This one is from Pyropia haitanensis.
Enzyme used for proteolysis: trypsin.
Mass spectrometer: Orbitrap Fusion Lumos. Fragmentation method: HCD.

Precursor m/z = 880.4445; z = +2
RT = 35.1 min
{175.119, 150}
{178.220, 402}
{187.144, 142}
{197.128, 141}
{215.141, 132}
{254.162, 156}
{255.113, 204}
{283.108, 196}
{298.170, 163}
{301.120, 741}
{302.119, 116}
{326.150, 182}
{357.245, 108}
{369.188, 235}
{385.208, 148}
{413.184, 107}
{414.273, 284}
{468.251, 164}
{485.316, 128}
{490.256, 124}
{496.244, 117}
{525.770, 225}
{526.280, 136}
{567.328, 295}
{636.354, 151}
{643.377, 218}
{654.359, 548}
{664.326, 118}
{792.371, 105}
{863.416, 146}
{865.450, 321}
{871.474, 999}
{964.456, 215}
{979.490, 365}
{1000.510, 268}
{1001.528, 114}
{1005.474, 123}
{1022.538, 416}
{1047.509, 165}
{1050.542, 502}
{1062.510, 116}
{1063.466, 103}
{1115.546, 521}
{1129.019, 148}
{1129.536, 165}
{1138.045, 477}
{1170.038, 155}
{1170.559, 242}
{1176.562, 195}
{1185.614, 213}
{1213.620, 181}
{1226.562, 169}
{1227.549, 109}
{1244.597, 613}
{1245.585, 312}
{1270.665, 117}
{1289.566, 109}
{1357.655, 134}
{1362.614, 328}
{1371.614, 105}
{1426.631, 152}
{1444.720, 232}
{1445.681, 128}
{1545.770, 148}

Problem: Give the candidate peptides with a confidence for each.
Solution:
1. ITTSLEDEPMGTAGPLK [almost certain, 99%]

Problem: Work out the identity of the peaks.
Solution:
mz,ion
357.245,y3
414.273,y4
485.316,y5
643.377,y7
871.474,y9
1000.510,y10
1115.546,y11
1244.597,y12
1357.655,y13
1444.720,y14
1545.770,y15
215.141,b2
1226.562,y12-H2O
1227.549,y12-NH3
197.128,b2-H2O
385.208,b4-H2O
187.144,a2

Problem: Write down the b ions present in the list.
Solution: b2.

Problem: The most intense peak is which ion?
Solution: The ion at m/z 871.474 is y9, corresponding to the last 9 residues (PMGTAGPLK), charge 1+.

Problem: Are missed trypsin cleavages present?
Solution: No.